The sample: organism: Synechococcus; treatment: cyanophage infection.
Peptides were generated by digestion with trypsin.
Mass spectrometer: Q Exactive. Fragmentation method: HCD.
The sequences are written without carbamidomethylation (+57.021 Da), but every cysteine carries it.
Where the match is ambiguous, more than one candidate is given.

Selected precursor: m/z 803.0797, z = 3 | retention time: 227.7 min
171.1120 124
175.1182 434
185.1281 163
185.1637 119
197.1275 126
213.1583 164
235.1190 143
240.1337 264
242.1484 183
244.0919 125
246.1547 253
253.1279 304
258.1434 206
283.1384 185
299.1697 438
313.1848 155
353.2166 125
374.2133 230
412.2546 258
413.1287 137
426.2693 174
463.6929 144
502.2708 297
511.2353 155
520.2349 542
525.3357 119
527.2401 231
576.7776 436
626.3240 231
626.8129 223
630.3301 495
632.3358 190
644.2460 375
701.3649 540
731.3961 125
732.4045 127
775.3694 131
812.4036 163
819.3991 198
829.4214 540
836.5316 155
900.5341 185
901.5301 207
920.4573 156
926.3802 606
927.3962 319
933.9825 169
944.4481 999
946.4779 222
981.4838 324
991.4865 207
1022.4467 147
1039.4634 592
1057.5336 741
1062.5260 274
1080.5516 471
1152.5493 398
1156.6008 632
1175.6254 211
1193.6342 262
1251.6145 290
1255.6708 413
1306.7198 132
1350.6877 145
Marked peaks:
175.1182  y1
185.1637  int. LV-CO
213.1583  int. LV
242.1484  int. QL
244.0919  int. DQ
246.1547  y2
283.1384  int. PGQ
299.1697  int. GQL
374.2133  y3
412.2546  int. GQLL
413.1287  b4-NH3
502.2708  y4
630.3301  y5
644.2460  b6
701.3649  y6
812.4036  y7-NH3
829.4214  y7
926.3802  b9
944.4481  y8
1022.4467  b10-NH3
1039.4634  b10
1057.5336  y9
1152.5493  b11
1156.6008  y10
1251.6145  b12
1255.6708  y11
1350.6877  b13
Likeliest peptide: QGDEVDPGQLLVVLDQAQQQAR
Probability correct: 99%
PTMs: none | Error: +1.4 ppm | Share of listed intensity explained: 56% | Bonds covered: 14 of 21 | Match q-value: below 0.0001 | Precursor neutral mass: 2406.217 Da | Stretches of unproven order: Q1-D6, P7-Q9